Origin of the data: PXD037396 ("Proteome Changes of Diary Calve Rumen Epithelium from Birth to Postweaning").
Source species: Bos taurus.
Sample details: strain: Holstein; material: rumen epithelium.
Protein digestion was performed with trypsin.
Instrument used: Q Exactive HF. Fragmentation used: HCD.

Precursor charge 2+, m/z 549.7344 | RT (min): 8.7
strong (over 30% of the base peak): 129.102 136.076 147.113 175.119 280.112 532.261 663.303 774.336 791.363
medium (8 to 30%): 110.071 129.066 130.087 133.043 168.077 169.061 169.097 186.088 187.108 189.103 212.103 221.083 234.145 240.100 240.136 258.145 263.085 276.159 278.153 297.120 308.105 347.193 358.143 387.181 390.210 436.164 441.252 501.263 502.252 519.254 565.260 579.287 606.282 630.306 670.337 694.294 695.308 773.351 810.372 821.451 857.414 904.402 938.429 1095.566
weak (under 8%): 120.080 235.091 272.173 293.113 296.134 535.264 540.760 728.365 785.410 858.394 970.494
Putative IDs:
1. C(cam)FQGSEGASR (confident, 99%)
Theoretical neutral mass: 1097.4560 Da | Error: -1.6 ppm | Share of listed intensity explained: 38% | Precursor neutral mass: 1097.454 Da
Fragment matches: a2 280.11, y7 663.30, y8 791.36, y8-NH3 774.34, y1 175.12, y4 390.21, b2 308.11, y6 606.28, y8-H2O 773.35, a1 133.04, y9 938.43, y5 519.25, y8-H2O++ 387.18, b3 436.16, Imm-F 120.08